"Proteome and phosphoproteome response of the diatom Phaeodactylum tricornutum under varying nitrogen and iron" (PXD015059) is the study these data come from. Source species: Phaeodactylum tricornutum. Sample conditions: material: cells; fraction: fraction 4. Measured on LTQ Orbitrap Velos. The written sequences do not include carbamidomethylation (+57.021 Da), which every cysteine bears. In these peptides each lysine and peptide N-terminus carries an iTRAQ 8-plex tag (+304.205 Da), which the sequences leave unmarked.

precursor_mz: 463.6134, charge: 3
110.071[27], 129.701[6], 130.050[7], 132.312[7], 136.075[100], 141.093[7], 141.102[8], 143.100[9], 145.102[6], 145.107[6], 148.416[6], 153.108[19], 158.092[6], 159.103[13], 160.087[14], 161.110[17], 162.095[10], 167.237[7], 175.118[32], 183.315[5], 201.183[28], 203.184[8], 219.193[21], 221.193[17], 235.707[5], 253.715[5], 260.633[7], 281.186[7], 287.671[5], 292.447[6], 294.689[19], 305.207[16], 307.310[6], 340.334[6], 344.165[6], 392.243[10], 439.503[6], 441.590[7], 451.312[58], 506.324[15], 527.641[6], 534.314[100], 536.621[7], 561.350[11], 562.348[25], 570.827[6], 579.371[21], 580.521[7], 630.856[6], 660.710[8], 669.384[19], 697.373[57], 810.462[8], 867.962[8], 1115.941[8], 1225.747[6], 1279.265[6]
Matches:
1. SAAYLQK	high
Mods: only the fixed ones
Formula: C49[13C]14H105N15[15N]2O17
Precursor error: -7.3 ppm
Matched intensity: 49%
Precursor neutral mass: 1387.818 Da
Fragment ions: 451.312 is y1 +K, 579.371 is y2 +Q, 392.243 is b1 +S, 534.314 is b3 +AA, 697.373 is b4 +Y, 810.462 is b5 +L, 562.348 is y2-NH3, 506.324 is a3, 669.384 is a4, 136.075 is Imm-Y, 305.207 is tag ion